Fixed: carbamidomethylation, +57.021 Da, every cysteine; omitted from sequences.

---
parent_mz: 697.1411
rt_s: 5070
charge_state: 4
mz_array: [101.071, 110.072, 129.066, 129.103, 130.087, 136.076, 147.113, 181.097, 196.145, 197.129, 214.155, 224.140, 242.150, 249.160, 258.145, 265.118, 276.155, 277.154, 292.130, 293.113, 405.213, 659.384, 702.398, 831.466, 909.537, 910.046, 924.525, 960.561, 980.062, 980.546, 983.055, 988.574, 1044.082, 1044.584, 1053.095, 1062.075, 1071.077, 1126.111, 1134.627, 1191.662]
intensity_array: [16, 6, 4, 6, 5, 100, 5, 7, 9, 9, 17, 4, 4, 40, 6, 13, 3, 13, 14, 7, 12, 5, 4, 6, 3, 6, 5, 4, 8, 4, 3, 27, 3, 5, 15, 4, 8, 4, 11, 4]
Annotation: {"136.076": "imm(Y)", "249.160": "a2", "988.574": "y17 2+", "214.155": "internal-QI-CO", "101.071": "imm(Q)", "1053.095": "y18 2+", "292.130": "internal-YQ", "265.118": "internal-YE-CO", "277.154": "b2", "405.213": "b3", "1134.627": "y19 2+", "980.062": "y17-NH3 2+", "293.113": "internal-YE", "910.046": "y15 2+ M+1", "258.145": "y2-H2O", "129.103": "y1-H2O", "110.072": "imm(H)", "147.113": "y1", "130.087": "y1-NH3", "1044.584": "y18-NH3 2+", "659.384": "y17 3+", "1126.111": "y19-NH3 2+", "242.150": "internal-QI", "702.398": "y18 3+", "909.537": "y15 2+", "276.155": "y2", "1044.082": "y18-H2O 2+"}
Call: IYQIYEGTAQIQRLIIAREHIEK (confidence 0.90)
Modifications: none; Intensity explained: 83%; Bonds covered: 8 of 22; Protein: Medium-chain specific acyl-CoA dehydrogenase, mitochondrial (Acadm, P45952); Location: 396-418; Species: Mus musculus; Observed mass: 2784.535 Da; Residues whose order the peaks leave open: I1-Y2, G7-T8, A9-I21

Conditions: Organism of origin: Mus musculus. Recorded for this sample: fraction: SAX fraction pH 3. The proteins were cleaved with trypsin. Fragmentation: HCD.